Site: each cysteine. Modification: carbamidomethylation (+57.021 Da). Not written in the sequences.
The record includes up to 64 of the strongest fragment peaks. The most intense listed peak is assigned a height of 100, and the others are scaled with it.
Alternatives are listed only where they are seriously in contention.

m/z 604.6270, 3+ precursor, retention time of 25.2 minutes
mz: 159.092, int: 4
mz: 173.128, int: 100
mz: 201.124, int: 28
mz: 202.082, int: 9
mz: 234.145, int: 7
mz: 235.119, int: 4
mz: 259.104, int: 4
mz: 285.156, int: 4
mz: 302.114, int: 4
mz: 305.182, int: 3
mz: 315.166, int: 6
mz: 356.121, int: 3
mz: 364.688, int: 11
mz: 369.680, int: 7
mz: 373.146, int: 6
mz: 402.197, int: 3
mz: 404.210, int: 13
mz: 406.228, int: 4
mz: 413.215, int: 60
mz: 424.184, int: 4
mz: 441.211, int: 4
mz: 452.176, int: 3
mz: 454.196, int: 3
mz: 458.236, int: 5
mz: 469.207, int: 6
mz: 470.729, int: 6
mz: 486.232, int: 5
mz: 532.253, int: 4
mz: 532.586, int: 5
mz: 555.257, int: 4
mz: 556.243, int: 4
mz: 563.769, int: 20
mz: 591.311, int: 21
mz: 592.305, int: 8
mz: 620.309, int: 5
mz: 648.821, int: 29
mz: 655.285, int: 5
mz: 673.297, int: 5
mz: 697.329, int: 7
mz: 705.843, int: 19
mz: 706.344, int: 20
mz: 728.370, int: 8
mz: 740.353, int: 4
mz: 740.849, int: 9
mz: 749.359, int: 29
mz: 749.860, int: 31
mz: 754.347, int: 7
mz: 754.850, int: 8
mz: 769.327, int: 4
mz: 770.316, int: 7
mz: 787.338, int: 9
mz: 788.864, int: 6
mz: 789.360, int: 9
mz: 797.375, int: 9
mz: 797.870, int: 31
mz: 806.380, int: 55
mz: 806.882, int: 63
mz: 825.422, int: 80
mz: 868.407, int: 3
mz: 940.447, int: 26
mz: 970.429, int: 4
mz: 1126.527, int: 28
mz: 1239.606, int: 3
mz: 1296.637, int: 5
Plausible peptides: {"SLNSNGLWDPHGQTASK": 0.99}
PTMs: none | Share of listed intensity explained: 88% | From protein: Cytochrome aa3 subunit 3 (FEAC_24980, A0A0D8FRA8) | Species: Ferrimicrobium acidiphilum | Measured neutral mass: 1810.859 Da
Explained peaks: 159.092 is imm. W; 173.128 is a2; 201.124 is b2; 202.082 is internal-NS; 234.145 is y2; 235.119 is internal-PH; 259.104 is internal-SNG; 285.156 is internal-NGL; 302.114 is internal-WD; 305.182 is y3; 315.166 is b3; 364.688 is y7^2; 373.146 is internal-NSNG; 402.197 is b4; 404.210 is y8-H2O^2; 406.228 is y4; 413.215 is y8^2; 470.729 is y9^2; 555.257 is b6-H2O; 563.769 is y10^2; 591.311 is y6; 620.309 is y11^2; 648.821 is y12^2; 697.329 is y13-NH3^2; 705.843 is y13^2; 706.344 is y13^2+i; 728.370 is y7; 740.353 is y14-H2O^2; 740.849 is y14-NH3^2; 749.359 is y14^2; 749.860 is y14^2+i; 754.347 is b14^2; 754.850 is b14^2+i; 797.375 is y15-H2O^2; 797.870 is y15-NH3^2; 806.380 is y15^2; 806.882 is y15^2+i; 825.422 is y8; 940.447 is y9; 970.429 is b9-NH3; 1126.527 is y10; 1239.606 is y11; 1296.637 is y12

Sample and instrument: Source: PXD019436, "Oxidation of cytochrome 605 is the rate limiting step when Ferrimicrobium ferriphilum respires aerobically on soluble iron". Organism(s): Ferrimicrobium acidiphilum DSM 19497. The sample: strain: DSM 19497; material: cells. Protease: trypsin. Run on Orbitrap Fusion, fragmented with HCD.